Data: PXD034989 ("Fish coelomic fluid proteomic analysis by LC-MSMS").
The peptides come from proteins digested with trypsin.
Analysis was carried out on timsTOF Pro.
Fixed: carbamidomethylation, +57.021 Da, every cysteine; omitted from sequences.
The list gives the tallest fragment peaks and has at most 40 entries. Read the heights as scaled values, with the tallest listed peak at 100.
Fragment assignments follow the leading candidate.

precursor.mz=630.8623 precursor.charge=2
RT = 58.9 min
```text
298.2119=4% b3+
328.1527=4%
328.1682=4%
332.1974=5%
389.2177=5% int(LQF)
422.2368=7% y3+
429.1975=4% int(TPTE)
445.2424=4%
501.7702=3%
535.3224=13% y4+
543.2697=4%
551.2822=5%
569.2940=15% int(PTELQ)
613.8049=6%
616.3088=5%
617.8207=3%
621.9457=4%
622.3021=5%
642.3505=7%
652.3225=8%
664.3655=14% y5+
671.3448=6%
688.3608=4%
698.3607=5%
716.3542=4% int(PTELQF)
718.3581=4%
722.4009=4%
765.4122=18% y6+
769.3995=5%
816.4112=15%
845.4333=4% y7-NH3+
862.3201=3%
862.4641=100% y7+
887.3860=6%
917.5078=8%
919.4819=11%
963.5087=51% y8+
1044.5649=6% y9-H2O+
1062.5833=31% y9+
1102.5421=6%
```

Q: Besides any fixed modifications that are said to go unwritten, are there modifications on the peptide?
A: No, none.

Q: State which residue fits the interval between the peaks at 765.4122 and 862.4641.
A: Measured gap 97.0519 versus residue mass 97.0528: a match to proline (P).

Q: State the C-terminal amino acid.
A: Lysine (K)

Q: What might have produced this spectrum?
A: VVVTPTELQFK (0.99)

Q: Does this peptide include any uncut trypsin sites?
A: The peptide contains none.

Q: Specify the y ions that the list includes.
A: y3, y4, y5, y6, y7, y8 and y9.

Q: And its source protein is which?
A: Prostaglandin F2 receptor negative regulator-like (LOC109045261, A0A8C2J690, Cyprinus carpio), residues 326 to 336 (shared; other genes: 5).